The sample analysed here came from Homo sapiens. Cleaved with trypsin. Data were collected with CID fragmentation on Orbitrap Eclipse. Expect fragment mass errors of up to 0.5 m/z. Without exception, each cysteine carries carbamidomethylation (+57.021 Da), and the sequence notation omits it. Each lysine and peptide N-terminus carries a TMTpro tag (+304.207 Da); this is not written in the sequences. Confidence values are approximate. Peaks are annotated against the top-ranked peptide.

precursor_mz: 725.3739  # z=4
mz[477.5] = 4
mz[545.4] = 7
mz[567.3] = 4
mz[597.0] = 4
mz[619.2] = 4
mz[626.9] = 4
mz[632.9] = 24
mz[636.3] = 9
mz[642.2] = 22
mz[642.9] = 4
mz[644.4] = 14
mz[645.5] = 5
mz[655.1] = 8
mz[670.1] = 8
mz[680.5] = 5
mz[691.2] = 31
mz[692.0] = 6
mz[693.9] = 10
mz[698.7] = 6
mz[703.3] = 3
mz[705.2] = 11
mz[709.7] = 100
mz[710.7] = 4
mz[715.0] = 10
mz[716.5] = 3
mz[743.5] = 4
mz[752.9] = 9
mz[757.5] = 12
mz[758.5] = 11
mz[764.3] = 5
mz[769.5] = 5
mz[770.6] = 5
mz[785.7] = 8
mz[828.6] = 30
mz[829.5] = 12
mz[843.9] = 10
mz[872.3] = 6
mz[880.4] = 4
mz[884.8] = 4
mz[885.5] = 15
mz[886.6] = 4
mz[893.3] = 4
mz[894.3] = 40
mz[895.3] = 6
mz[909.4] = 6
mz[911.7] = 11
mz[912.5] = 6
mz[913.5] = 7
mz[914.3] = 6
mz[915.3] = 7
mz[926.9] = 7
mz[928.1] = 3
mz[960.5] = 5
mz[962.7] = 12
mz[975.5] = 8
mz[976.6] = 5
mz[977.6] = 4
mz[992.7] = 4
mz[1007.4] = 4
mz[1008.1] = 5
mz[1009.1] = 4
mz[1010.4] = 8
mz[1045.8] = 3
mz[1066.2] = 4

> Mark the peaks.
545.4 (y4+) | 567.3 (b2+) | 642.2 (b14+++) | 644.4 (y5+) | 645.5 (y5+ 13C) | 691.2 (b15+++) | 715.0 (b16+++) | 757.5 (y6+) | 769.5 (b4+) | 828.6 (y7+) | 829.5 (y7+ 13C) | 843.9 (b12++) | 894.3 (b13++) | 962.7 (b14++) | 975.5 (y8+) | 976.6 (y8+ 13C)

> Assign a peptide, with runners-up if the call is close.
1. FDTTFESARPTQTHM(ox)ALVQLER (almost certain)

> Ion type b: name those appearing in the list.
b2, b4, b12, b13, b14, b15 and b16.